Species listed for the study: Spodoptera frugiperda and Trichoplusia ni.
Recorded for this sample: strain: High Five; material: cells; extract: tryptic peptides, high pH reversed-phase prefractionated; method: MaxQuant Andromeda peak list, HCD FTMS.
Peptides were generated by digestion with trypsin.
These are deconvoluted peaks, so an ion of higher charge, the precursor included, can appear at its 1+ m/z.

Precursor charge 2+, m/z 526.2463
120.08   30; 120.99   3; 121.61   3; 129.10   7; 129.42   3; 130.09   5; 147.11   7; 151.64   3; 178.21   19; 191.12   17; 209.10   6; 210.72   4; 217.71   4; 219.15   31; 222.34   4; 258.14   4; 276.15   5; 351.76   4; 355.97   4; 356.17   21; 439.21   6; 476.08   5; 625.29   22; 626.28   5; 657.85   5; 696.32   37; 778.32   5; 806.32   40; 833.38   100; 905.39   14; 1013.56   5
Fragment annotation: [(147.11, "y1 +K"), (276.15, "y2 +E"), (439.21, "y3 +Y"), (625.29, "y5 +GE"), (696.32, "y6 +A"), (833.38, "y7 +H"), (356.17, "b3 +AFH"), (905.39, "b8"), (129.10, "y1-H2O"), (130.09, "y1-NH3"), (258.14, "y2-H2O"), (191.12, "a2"), (209.10, "internal HA"), (120.08, "immonium F")]
Peptide matches: {"AFHAGEYEK": 0.99}
Mods: none; Chemical formula: C48H66N12O15; Precursor mass error: +0.9 ppm; Bonds covered: 6 of 8; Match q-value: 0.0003; Measured neutral mass: 1050.478 Da